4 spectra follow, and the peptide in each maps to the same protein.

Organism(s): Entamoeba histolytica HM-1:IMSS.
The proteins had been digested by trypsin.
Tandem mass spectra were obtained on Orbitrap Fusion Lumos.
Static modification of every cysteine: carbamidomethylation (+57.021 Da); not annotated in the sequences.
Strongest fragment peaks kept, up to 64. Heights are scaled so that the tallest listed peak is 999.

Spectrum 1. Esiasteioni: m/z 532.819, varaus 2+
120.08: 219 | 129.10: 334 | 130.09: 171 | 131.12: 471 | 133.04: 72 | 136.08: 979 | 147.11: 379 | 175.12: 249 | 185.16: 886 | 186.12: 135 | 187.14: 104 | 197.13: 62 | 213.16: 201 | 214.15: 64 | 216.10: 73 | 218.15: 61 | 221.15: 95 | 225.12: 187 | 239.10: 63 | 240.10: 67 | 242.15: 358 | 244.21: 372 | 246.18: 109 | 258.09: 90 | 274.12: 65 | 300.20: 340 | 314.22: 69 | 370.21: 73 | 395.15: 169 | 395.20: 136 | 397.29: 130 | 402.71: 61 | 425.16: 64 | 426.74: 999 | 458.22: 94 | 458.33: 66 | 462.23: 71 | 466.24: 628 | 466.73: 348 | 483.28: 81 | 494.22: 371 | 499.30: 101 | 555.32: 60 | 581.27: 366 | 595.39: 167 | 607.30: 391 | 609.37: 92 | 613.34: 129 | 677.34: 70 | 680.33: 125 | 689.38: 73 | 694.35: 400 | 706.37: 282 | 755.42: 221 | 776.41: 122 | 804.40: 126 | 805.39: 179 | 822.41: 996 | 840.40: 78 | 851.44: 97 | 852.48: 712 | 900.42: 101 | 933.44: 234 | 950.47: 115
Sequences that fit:
  VLPCHVIVK (confident)
Fragment annotation:
y1-H2O	129.10
y1-NH3	130.09
imm C(cam)	133.04
y1	147.11
a2	185.16
b2	213.16
y2	246.18
int(PCH)	395.15
y7 2+	426.74
y4	458.33
y8 2+	483.28
int(PCHV)	494.22
y5	595.39
b5	607.30
b6	706.37
y6	755.42
y7	852.48
Probably mixed in: IQQLDAGYR [z=2] - y1 175.12, b2 242.15, b3 370.21, y3 395.20, y4 466.24, y5 581.27, y6 694.35, y7 822.41, y8 950.47

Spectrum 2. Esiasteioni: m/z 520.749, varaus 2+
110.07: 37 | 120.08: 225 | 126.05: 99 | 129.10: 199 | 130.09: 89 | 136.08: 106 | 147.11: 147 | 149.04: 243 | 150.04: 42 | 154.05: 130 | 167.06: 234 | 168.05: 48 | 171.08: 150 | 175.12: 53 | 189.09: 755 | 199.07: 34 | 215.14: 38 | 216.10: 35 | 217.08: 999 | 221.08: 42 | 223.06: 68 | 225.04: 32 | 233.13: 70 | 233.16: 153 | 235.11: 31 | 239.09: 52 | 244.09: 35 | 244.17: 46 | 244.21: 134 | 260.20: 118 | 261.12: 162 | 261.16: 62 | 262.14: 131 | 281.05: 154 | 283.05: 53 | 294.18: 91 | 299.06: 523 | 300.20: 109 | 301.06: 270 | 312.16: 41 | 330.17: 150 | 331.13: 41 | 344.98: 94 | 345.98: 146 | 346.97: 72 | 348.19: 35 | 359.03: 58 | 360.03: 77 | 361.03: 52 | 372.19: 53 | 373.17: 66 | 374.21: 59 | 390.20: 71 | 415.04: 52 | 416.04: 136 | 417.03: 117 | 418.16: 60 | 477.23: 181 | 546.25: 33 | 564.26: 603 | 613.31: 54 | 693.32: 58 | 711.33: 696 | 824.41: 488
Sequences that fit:
  SELFSSQDK (confident)
Fragment annotation:
imm F	120.08
y1-H2O	129.10
y1-NH3	130.09
y1	147.11
a2	189.09
b2-H2O	199.07
int(SQ)	216.10
b2	217.08
int(LF-CO)	233.16
int(FS)	235.11
int(QD)	244.09
int(LF)	261.16
y2	262.14
b3-H2O	312.16
b3	330.17
int(SQD)	331.13
int(LFS)	348.19
y3-H2O	372.19
y3-NH3	373.17
y3	390.20
int(SSQD)	418.16
b4	477.23
b5-H2O	546.25
b5	564.26
y6-H2O	693.32
y6	711.33
y7	824.41

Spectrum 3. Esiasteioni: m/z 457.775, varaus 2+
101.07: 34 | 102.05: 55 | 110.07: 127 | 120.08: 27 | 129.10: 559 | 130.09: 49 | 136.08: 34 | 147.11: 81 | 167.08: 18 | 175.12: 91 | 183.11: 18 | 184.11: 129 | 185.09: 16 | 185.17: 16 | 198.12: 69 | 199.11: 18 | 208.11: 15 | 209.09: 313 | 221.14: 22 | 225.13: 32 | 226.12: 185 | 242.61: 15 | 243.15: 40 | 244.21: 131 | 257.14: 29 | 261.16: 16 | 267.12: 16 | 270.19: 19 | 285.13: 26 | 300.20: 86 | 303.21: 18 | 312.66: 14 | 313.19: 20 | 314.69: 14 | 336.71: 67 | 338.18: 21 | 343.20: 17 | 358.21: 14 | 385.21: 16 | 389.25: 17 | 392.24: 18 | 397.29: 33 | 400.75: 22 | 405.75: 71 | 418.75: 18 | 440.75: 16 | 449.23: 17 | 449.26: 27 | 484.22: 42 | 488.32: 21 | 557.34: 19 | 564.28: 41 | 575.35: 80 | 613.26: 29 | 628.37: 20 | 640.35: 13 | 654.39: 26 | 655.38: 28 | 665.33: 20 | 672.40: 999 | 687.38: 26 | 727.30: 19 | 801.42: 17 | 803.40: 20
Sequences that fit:
  NKPSVTIR (confident)
Fragment annotation:
int(PS-H2O)	167.08
y1	175.12
int(PS)	185.09
b2-H2O	225.13
b2-NH3	226.12
b2	243.15
y2-H2O	270.19
int(KPS)	313.19
y6 2+	336.71
int(PSVT)	385.21
y3	389.25
y7-NH3 2+	392.24
y7 2+	400.75
precursor-NH3 2+	449.26
y4	488.32
y5-H2O	557.34
y5	575.35
y6-H2O	654.39
y6-NH3	655.38
y6	672.40

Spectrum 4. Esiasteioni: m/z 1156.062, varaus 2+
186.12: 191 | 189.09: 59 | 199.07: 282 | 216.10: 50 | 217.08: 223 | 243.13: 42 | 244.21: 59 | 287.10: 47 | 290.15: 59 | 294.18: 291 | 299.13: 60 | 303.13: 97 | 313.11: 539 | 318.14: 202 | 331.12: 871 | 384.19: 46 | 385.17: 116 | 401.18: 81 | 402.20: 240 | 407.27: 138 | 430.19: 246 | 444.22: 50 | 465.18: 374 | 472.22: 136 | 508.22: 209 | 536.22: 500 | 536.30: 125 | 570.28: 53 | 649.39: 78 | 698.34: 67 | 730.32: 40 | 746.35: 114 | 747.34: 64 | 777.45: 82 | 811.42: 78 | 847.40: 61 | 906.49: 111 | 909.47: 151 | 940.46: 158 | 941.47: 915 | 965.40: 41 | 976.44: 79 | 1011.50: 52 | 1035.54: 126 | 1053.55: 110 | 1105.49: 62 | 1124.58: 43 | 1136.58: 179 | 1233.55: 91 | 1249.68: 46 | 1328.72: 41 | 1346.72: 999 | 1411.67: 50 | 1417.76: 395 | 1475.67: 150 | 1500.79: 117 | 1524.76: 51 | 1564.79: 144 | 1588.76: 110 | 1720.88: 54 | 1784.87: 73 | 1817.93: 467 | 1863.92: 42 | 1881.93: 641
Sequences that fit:
  DTNVPGYM[Oxidation]APLTEEQLEIFK (confident)
Fragment annotation:
a2	189.09
b2-H2O	199.07
int(TN)	216.10
b2	217.08
int(LE)	243.13
y2	294.18
a3	303.13
b3-H2O	313.11
int(PGY)	318.14
b3	331.12
a4	402.20
y3	407.27
b4	430.19
int(PGYM[Oxidation])	465.18
int(PGYM[Oxidation]A)	536.22
y4	536.30
int(PLTEE)	570.28
y5	649.39
int(PLTEEQ)	698.34
y6	777.45
y7	906.49
y16-CH4SO 2+	909.47
y16 2+	941.47
b9	965.40
y8	1035.54
y9	1136.58
y10	1249.68
y11-H2O	1328.72
y11	1346.72
y12	1417.76
y13-CH4SO	1500.79
y13	1564.79
y15-CH4SO	1720.88
y15	1784.87
y16-CH4SO	1817.93
y16-H2O	1863.92
y16	1881.93

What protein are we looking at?
DNA/RNA-binding protein Alba-like domain-containing protein (EHI_006070, C4M2P1).

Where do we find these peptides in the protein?
NKPSVTIR (51-58), VLPCHVIVK (77-85), SELFSSQDK (86-94), DTNVPGYMAPLTEEQLEIFK (124-143).

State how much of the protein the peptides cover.
Coverage 21% (46/223 residues).